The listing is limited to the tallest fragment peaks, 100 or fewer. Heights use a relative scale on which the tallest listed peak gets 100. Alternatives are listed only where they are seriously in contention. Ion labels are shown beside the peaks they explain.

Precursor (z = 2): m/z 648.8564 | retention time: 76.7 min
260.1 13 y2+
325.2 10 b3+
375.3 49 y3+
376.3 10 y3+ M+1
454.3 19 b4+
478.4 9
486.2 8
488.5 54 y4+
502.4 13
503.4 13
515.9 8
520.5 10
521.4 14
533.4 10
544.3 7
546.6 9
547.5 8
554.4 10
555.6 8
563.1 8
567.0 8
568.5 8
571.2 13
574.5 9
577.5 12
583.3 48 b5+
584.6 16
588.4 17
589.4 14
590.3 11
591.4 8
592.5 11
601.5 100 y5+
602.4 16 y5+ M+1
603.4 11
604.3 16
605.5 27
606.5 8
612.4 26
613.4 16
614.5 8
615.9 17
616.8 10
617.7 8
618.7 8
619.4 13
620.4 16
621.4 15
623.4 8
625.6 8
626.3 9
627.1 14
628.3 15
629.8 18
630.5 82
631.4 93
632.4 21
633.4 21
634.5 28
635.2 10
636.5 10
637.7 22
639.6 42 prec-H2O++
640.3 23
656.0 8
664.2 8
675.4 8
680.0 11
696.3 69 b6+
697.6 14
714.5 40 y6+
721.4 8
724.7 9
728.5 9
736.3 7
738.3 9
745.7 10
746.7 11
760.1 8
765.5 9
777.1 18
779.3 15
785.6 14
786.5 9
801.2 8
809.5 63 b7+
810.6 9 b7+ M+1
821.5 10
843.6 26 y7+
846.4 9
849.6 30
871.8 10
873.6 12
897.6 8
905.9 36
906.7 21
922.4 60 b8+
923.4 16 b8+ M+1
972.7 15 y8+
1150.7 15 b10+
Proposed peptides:
1. [Gln->pyro-Glu]-QNVEEILLDIK 99%
Modified residues: cyclisation to pyroglutamate on the N-terminus
Chemical formula: C58H97N13O20
Theoretical neutral mass: 1295.6973 Da
Cleavages seen: 8 of 10
Measured neutral mass: 1295.698 Da

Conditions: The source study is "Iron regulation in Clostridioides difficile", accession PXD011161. The sample originates from Clostridioides difficile 050-P50-2011. Sample conditions: material: cells (cytoplasmic proteome); genotype: wild type; treatment: low iron; dose: 0.2 µM iron; time: exponential growth phase; medium: Clostridium difficile minimal medium (CDMM). The protease used was trypsin. Mass spectrometer: LTQ Orbitrap Elite. Fragmentation method: CID. MS2 resolution: low (0.5 m/z tolerance).